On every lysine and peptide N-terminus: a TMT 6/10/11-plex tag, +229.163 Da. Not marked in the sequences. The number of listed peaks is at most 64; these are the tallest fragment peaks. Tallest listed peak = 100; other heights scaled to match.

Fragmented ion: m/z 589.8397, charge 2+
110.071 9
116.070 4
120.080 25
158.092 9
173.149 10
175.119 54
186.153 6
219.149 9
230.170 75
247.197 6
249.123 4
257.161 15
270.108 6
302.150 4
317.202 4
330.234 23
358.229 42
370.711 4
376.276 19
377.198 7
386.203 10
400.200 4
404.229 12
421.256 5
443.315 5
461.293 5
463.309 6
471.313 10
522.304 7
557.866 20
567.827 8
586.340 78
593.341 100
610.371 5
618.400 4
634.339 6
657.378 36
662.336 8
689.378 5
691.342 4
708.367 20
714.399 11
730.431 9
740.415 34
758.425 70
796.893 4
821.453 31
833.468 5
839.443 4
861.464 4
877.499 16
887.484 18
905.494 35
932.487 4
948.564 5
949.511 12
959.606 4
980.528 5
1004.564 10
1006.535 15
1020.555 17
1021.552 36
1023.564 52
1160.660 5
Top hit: QIDATFVR 99%
PTMs: only the fixed ones
Calculated mass: 1177.6658 Da
Error: -0.8 ppm
Explained intensity: 68%
Bond coverage: 7 of 7
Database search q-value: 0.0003
Observed mass: 1177.665 Da
Stretches of unproven order: none
Labelled peaks:
120.080,Imm-F
158.092,y1-NH3+
175.119,y1+
230.170,cleaved tag
249.123,internal TF
257.161,y2-NH3+
330.234,a1+
358.229,b1+
404.229,y3-NH3+
421.256,y3+
443.315,a2+
471.313,b2+
522.304,y4+
586.340,b3+
593.341,y5+
657.378,b4+
691.342,y6-NH3+
708.367,y6+
730.431,a5+
740.415,b5-H2O+
758.425,b5+
821.453,y7+
877.499,a6+
887.484,b6-H2O+
905.494,b6+
1004.564,b7+

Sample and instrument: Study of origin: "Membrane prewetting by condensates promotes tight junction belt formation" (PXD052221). The sample was prepared from Canis lupus familiaris. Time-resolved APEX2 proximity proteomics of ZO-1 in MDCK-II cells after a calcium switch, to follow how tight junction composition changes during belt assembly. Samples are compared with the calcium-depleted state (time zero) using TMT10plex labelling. APEX2 biotin-phenol labelling, SP3 digestion with trypsin, TMT10plex labelling, high-pH fractionation into 6 fractions, nanoLC on Orbitrap Fusion Lumos, data-dependent acquisition. Experimental condition: strain: MDCK-II. Peptides were produced with trypsin as the protease. The instrument used was Orbitrap Fusion Lumos.